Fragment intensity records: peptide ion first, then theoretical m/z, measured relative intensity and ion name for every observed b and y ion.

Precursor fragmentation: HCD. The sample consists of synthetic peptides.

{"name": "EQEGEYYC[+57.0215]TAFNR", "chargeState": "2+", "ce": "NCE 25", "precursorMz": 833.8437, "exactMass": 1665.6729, "mz": [175.119, 258.108, 289.162, 387.151, 436.230, 444.173, 466.208, 507.267, 547.740, 573.215, 608.315, 640.772, 705.293, 736.278, 768.346, 899.342, 931.409, 1059.372, 1094.472, 1223.515, 1280.536, 1409.579], "intensity": [11, 33, 27, 9, 38, 4, 1, 32, 4, 7, 42, 1, 3, 6, 92, 4, 100, 1, 90, 16, 50, 42], "annotation": ["y1", "b2", "y2", "b3", "y3", "b4", "y7^2+", "y4", "y8^2+", "b5", "y5", "y10^2+", "y11^2+", "b6", "y6", "b7", "y7", "b8", "y8", "y9", "y10", "y11"]}

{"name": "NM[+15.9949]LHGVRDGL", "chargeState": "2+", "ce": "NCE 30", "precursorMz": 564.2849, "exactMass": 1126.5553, "mz": [132.102, 189.123, 262.086, 375.170, 377.204, 412.713, 433.746, 460.251, 470.227, 498.738, 507.263, 559.320, 616.341, 668.318, 753.400, 866.484], "intensity": [17, 9, 81, 21, 43, 5, 22, 17, 12, 4, 22, 10, 98, 6, 100, 52], "annotation": ["y1", "y2", "b2", "b3", "y7^2+", "b7^2+", "y8^2+", "y4", "b8^2+", "b9^2+", "y9^2+", "y5", "y6", "b6", "y7", "y8"]}

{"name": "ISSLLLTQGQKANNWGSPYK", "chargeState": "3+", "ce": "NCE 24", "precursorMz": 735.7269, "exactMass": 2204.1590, "mz": [147.113, 201.123, 288.155, 401.239, 407.229, 514.324, 551.282, 582.793, 627.408, 675.333, 737.362, 739.363, 789.887, 846.429, 851.405, 902.971, 959.513, 965.448, 1003.029, 1036.485, 1046.545, 1164.580], "intensity": [5, 54, 20, 36, 13, 23, 13, 7, 7, 28, 11, 17, 86, 100, 7, 82, 23, 8, 94, 9, 78, 5], "annotation": ["y1", "b2", "b3", "b4", "y3", "b5", "y5", "y10^2+", "b6", "y12^2+", "y6", "y13^2+", "y14^2+", "y15^2+", "y7", "y16^2+", "y17^2+", "y8", "y18^2+", "y9", "y19^2+", "y10"]}

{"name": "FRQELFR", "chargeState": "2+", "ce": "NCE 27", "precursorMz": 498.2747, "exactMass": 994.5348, "mz": [175.119, 281.143, 304.177, 322.187, 337.685, 346.690, 411.219, 424.741, 432.235, 435.271, 561.278, 564.314, 674.362, 692.373, 821.430], "intensity": [100, 2, 27, 15, 7, 1, 2, 15, 6, 53, 55, 21, 54, 80, 67], "annotation": ["y1", "b4^2+", "b2", "y2", "b5^2+", "y5^2+", "b6^2+", "y6^2+", "b3", "y3", "b4", "y4", "b5", "y5", "b6"]}

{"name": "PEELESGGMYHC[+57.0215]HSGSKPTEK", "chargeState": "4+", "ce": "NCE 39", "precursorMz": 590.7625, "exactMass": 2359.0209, "mz": [147.113, 227.103, 237.632, 276.155, 356.145, 377.203, 417.222, 423.200, 469.229, 474.256, 485.751, 540.242, 565.767, 588.259, 598.272, 602.351, 634.296, 689.383, 715.828, 746.404, 781.348, 799.347, 809.859, 833.436, 838.369, 881.885, 946.407, 970.495, 1130.526, 1267.585], "intensity": [26, 83, 3, 19, 95, 14, 4, 7, 41, 100, 2, 3, 13, 4, 14, 8, 26, 7, 16, 12, 5, 5, 9, 17, 14, 22, 8, 13, 12, 4], "annotation": ["y1", "b2", "y4^2+", "y2", "b3", "y3", "y8^2+", "y11^3+", "b4", "y4", "y9^2+", "y14^3+", "y10^2+", "y16^3+", "b5", "y5", "y11^2+", "y6", "y12^2+", "y7", "y13^2+", "b8", "y14^2+", "y8", "y15^2+", "y16^2+", "y17^2+", "y9", "y10", "y11"]}

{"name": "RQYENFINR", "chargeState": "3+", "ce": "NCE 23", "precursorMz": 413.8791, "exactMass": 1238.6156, "mz": [175.119, 201.627, 275.161, 285.167, 289.162, 332.182, 402.246, 419.696, 448.230, 549.314, 577.273, 663.357, 691.316, 838.384], "intensity": [18, 3, 6, 19, 99, 3, 100, 6, 39, 30, 38, 20, 67, 20], "annotation": ["y1", "y3^2+", "y4^2+", "b2", "y2", "y5^2+", "y3", "b6^2+", "b3", "y4", "b4", "y5", "b5", "b6"]}

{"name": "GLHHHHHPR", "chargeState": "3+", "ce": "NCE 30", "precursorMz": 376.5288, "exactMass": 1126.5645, "mz": [175.119, 205.119, 272.172, 273.648, 308.172, 342.178, 409.231, 410.707, 479.237, 546.290, 582.290, 683.348, 719.348], "intensity": [44, 19, 100, 63, 25, 48, 78, 60, 44, 64, 23, 44, 14], "annotation": ["y1", "y3^2+", "y2", "y4^2+", "b3", "y5^2+", "y3", "y6^2+", "y7^2+", "y4", "b5", "y5", "b6"]}

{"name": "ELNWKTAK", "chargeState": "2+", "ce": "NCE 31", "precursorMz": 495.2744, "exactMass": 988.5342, "mz": [147.113, 218.150, 243.134, 319.198, 357.177, 374.211, 430.753, 447.293, 633.372, 747.415], "intensity": [81, 24, 23, 52, 17, 37, 22, 45, 52, 100], "annotation": ["y1", "y2", "b2", "y3", "b3", "y6^2+", "y7^2+", "y4", "y5", "y6"]}

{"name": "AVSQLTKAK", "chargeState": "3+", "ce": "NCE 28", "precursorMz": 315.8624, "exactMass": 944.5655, "mz": [147.113, 171.113, 218.150, 258.145, 346.245, 388.237, 447.293, 560.377, 688.435, 775.467], "intensity": [84, 34, 36, 6, 14, 22, 64, 100, 12, 17], "annotation": ["y1", "b2", "y2", "b3", "y3", "y7^2+", "y4", "y5", "y6", "y7"]}

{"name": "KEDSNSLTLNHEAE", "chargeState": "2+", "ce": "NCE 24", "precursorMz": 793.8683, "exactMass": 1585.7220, "mz": [148.060, 219.098, 258.145, 348.140, 373.172, 460.204, 485.199, 574.247, 599.242, 620.302, 661.279, 684.823, 712.326, 720.342, 729.821, 774.363, 813.374, 875.411, 926.458, 988.495, 1013.490, 1102.537, 1127.533, 1214.565, 1239.596, 1329.592, 1458.634], "intensity": [4, 2, 3, 2, 10, 2, 15, 3, 14, 19, 6, 100, 12, 73, 2, 11, 14, 7, 5, 9, 4, 11, 2, 5, 4, 4, 2], "annotation": ["y1", "y2", "b2", "y3", "b3", "b4", "y4", "b5", "y5", "b11^2+", "b6", "b12^2+", "y6", "b13^2+", "y13^2+", "b7", "y7", "b8", "y8", "b9", "y9", "b10", "y10", "y11", "b11", "y12", "y13"]}

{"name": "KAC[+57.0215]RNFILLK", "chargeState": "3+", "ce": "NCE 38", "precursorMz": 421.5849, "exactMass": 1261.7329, "mz": [147.113, 187.144, 200.139, 258.639, 260.197, 315.661, 317.220, 360.170, 373.281, 374.242, 389.195, 445.737, 486.365, 516.271, 532.308, 567.826, 630.314, 777.382, 890.466, 1003.551], "intensity": [100, 2, 2, 2, 39, 11, 1, 3, 12, 2, 46, 18, 2, 4, 2, 5, 9, 23, 17, 4], "annotation": ["y1", "y3^2+", "b2", "b4^2+", "y2", "b5^2+", "y5^2+", "b3", "y3", "y6^2+", "b6^2+", "b7^2+", "y4", "b4", "y8^2+", "y9^2+", "b5", "b6", "b7", "b8"]}

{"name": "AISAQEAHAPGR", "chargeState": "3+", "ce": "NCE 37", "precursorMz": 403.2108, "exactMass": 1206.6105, "mz": [175.119, 185.128, 232.140, 269.148, 304.667, 329.193, 369.188, 400.230, 433.217, 468.736, 512.252, 537.289, 608.326, 737.369, 865.427, 936.465, 1023.497], "intensity": [26, 19, 6, 25, 9, 100, 3, 89, 4, 5, 6, 69, 65, 47, 16, 1, 1], "annotation": ["y1", "b2", "y2", "y5^2+", "y6^2+", "y3", "y7^2+", "y4", "y8^2+", "y9^2+", "y10^2+", "y5", "y6", "y7", "y8", "y9", "y10"]}

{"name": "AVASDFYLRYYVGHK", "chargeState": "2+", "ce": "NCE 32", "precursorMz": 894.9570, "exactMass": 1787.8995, "mz": [147.113, 171.113, 242.150, 284.172, 329.182, 341.193, 440.262, 444.209, 512.267, 591.277, 593.798, 599.822, 603.325, 673.356, 730.870, 754.341, 766.388, 774.386, 809.904, 821.904, 859.438, 922.489, 1023.526, 1035.573, 1186.589, 1198.637, 1345.705, 1349.652, 1448.721, 1460.732, 1505.742, 1547.764, 1618.801, 1642.801], "intensity": [30, 100, 35, 61, 5, 91, 38, 12, 5, 7, 3, 5, 16, 48, 6, 3, 17, 21, 41, 20, 8, 18, 19, 17, 14, 21, 19, 32, 45, 13, 76, 20, 23, 10], "annotation": ["y1", "b2", "b3", "y2", "b4", "y3", "y4", "b5", "b9^2+", "b6", "b10^2+", "y9^2+", "y5", "y10^2+", "y11^2+", "b7", "y6", "y12^2+", "y13^2+", "b14^2+", "y14^2+", "y7", "b9", "y8", "b10", "y9", "y10", "b11", "b12", "y11", "b13", "y12", "y13", "b14"]}

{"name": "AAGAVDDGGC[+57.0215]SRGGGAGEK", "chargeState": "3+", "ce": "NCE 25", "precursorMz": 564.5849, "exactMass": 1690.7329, "mz": [143.081, 147.113, 200.103, 271.140, 370.208, 546.746, 600.262, 604.260, 661.773, 711.307, 746.826, 775.337, 810.855], "intensity": [22, 2, 13, 23, 10, 16, 3, 20, 90, 90, 9, 100, 4], "annotation": ["b2", "y1", "b3", "b4", "b5", "y12^2+", "b7", "y13^2+", "y14^2+", "y15^2+", "y16^2+", "y17^2+", "y18^2+"]}